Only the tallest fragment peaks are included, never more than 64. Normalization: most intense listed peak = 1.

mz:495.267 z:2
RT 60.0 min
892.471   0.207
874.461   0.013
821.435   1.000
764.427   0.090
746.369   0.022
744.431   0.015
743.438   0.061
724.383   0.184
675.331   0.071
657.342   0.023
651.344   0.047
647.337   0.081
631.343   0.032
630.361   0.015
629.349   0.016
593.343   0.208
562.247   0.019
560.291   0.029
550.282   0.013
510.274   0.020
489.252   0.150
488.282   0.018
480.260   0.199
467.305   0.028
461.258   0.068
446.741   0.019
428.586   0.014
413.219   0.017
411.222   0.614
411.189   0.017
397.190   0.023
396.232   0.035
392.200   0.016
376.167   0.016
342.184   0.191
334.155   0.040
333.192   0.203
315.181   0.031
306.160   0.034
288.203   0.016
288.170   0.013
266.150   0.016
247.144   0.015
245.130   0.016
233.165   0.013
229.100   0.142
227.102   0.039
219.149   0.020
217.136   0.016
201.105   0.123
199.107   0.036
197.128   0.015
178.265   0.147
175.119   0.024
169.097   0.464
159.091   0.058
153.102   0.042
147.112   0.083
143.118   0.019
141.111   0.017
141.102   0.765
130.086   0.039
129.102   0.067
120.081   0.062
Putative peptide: PAPMIFWK 0.99
Modified residues: none; Chemical formula: C50H72N10O9S; Explained intensity: 83%; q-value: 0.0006; Source protein: OX-2 membrane glycoprotein (CD200, A0A2I3LGN1); Order taken from the database: none
Fragment matches: 120.08 (immonium F), 129.10 (y1-H2O), 130.09 (y1-NH3), 141.10 (a2), 147.11 (y1), 159.09 (immonium W), 169.10 (b2), 201.11 (int(PM-CO)), 217.14 (int(MI-CO)), 229.10 (int(PM)), 245.13 (int(MI)), 266.15 (b3), 306.16 (int(FW-CO)), 315.18 (y2-H2O), 333.19 (y2), 334.16 (int(FW)), 342.18 (int(PMI)), 392.20 (int(MIF)), 397.19 (b4), 411.22 (y6++), 413.22 (int(APMI)), 446.74 (y7++), 480.26 (y3), 489.25 (int(PMIF)), 510.27 (b5), 593.34 (y4), 629.35 (a6), 657.34 (b6), 675.33 (int(PMIFW)), 724.38 (y5), 821.44 (y6), 892.47 (y7)

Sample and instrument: Sample details: organism: Papio (baboon). Peptides were generated by digestion with trypsin. The measurements used Orbitrap Fusion Lumos as the mass spectrometer and HCD for fragmentation.